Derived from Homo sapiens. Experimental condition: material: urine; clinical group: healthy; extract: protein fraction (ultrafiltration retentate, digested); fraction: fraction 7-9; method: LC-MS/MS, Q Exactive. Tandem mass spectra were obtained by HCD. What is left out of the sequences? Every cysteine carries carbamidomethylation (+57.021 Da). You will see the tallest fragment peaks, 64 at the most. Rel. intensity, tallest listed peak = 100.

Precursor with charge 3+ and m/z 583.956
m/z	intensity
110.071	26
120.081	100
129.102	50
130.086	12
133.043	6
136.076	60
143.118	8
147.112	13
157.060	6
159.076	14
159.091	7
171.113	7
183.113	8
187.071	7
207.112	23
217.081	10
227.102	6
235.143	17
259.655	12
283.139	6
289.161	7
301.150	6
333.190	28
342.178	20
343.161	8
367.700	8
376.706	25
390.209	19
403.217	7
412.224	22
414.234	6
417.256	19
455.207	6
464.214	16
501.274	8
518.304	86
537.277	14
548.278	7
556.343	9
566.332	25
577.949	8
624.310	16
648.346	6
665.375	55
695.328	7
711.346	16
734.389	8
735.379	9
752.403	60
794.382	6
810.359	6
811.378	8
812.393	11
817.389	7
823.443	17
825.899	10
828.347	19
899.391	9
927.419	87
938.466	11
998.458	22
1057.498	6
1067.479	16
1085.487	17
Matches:
  VYREYTDASFTNRK (99%)
Elemental formula: C77H116N22O25; Bonds covered: 10 of 13; Protein's organism: Homo sapiens
What each peak is:
imm. F 120.081
y1-H2O+ 129.102
y1-NH3+ 130.086
imm. Y 136.076
y1+ 147.112
int AS 159.076
int DA 187.071
int TD 217.081
a2+ 235.143
y4++ 259.655
y5++ 333.190
y6-H2O++ 367.700
y6++ 376.706
y7-H2O++ 403.217
y7++ 412.224
y3+ 417.256
b7-H2O++ 455.207
b7++ 464.214
y4-NH3+ 501.274
y4+ 518.304
b4+ 548.278
parent-H2O+++ 577.949
y5-NH3+ 648.346
y5+ 665.375
b5+ 711.346
y6-H2O+ 734.389
y6-NH3+ 735.379
y6+ 752.403
b6-H2O+ 794.382
b6+ 812.393
y13-NH3++ 817.389
y7+ 823.443
y13++ 825.899
b7+ 927.419
y8+ 938.466
b8+ 998.458
a9+ 1057.498
b9-H2O+ 1067.479
b9+ 1085.487